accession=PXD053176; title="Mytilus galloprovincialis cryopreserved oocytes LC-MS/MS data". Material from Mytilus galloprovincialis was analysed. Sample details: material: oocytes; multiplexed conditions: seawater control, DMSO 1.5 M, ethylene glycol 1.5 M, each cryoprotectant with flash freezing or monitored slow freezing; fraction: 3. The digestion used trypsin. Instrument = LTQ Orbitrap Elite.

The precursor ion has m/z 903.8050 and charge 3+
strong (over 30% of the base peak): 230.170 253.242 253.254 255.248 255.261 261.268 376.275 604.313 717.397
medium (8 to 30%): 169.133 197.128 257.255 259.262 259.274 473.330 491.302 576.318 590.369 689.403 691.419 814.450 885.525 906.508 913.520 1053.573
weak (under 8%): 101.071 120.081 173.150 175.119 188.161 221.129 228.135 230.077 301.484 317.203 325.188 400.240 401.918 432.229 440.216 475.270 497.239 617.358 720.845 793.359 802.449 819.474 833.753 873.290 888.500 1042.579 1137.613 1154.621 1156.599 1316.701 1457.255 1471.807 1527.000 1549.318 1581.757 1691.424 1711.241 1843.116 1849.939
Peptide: [TMT6plex]-STGELPVQDGDNLTFSQTVDK[TMT6plex] (confidence 99%)
PTMs: a TMT 6/10/11-plex tag on the N-terminus and a TMT 6/10/11-plex tag on K21
Elemental formula: C111[13C]8H191N27[15N]2O42
Intensity explained: 61%
Cleavages seen: 15 of 20
Protein match: glutamate dehydrogenase [NAD(P)(+)] (MGAL_10B037537, A0A8B6DR79)
Taxon: Mytilus galloprovincialis
Precursor neutral mass: 2708.393 Da
Residues whose order the peaks leave open: T2-G3, Q8-D9, G10-L13
Fragment annotation: [(717.397, "b5"), (604.313, "b4"), (230.170, "whole tag"), (376.275, "y1"), (913.520, "b7"), (491.302, "y2"), (576.318, "a4"), (689.403, "a5"), (691.419, "y4"), (814.450, "b6"), (590.369, "y3"), (885.525, "a7"), (906.508, "y6"), (169.133, "internal PV-CO"), (1053.573, "y7"), (197.128, "internal PV"), (101.071, "Imm-Q"), (120.081, "Imm-F"), (1154.621, "y8"), (317.203, "b1"), (819.474, "y5"), (475.270, "b3"), (440.216, "internal PVQD"), (802.449, "y5-NH3"), (325.188, "internal PVQ"), (1156.599, "b9"), (230.077, "internal DN"), (400.240, "b2-H2O"), (888.500, "y6-H2O"), (228.135, "internal VQ")]